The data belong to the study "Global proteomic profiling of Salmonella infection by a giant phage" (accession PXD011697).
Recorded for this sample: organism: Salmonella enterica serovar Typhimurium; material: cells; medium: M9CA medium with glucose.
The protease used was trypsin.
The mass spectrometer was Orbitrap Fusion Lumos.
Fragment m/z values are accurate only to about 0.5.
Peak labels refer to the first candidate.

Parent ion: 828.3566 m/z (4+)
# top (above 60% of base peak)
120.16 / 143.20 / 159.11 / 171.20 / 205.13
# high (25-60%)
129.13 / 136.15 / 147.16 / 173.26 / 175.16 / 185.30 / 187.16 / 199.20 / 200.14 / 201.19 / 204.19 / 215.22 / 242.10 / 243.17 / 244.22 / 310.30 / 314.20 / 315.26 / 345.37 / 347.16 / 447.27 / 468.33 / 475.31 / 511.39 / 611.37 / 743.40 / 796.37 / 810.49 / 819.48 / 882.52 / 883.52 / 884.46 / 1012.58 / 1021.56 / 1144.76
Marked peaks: y1 +K at 147.16; y2 +Y at 310.30; y3 +H at 447.27; y9 at 1021.56; b2 +AG at 129.13; b3 +W at 315.26; b4 +C[Carbamidomethyl] at 475.31; Imm-F at 120.16; Imm-Y at 136.15; Imm-W at 159.11
Sequence: AGWC[Carbamidomethyl]ADYNEPTSFLNTM[Oxidation]LSDSSNNTAHYK
Certainty: good
Calculated monoisotopic mass: 3309.3979 Da | Intensity explained: 28% | Bonds covered: 7 of 28 | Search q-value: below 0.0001 | Precursor neutral mass: 3309.397 Da | Order taken from the database: A1-G2, A5-D20, S21-A26